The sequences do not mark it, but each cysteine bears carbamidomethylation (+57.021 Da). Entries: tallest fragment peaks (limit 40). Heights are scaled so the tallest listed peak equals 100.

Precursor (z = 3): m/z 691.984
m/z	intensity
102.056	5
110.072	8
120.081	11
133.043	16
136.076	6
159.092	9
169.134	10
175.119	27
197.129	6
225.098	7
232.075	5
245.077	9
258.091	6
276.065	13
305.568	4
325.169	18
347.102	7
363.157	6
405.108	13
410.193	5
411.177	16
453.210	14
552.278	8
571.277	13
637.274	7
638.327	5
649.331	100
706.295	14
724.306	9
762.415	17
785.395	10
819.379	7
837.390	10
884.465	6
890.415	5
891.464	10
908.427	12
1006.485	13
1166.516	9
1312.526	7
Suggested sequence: HSWPESLACDELPVYDR - confident
PTMs: only the fixed ones
Backbone bonds with an ion: 13 of 16
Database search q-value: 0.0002
Residues whose order the peaks leave open: H1-S2, P4-E5, Y15-D16
Fragment matches:
102.056,E immonium
110.072,H immonium
133.043,C(cam) immonium
136.076,Y immonium
159.092,W immonium
169.134,int(PV-CO)
175.119,y1
197.129,int(PV)
225.098,b2
232.075,int(AC)
245.077,int(DE)
276.065,int(CD)
325.169,y5++
347.102,int(ACD)
405.108,int(CDE)
410.193,b7-H2O++
411.177,b3
453.210,y3
552.278,y4
637.274,b5
649.331,y5
706.295,b6-H2O
724.306,b6
762.415,y6
819.379,b7-H2O
837.390,b7
890.415,b8-H2O
891.464,y7
908.427,b8
1006.485,y8
1166.516,y9
1312.526,b11

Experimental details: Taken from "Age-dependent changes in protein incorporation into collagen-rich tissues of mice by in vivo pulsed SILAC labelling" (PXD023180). The biological source of the sample is Mus musculus. Sample conditions: treatment: pulsed SILAC heavy lysine diet. The protease here was trypsin. Fragmentation method: HCD.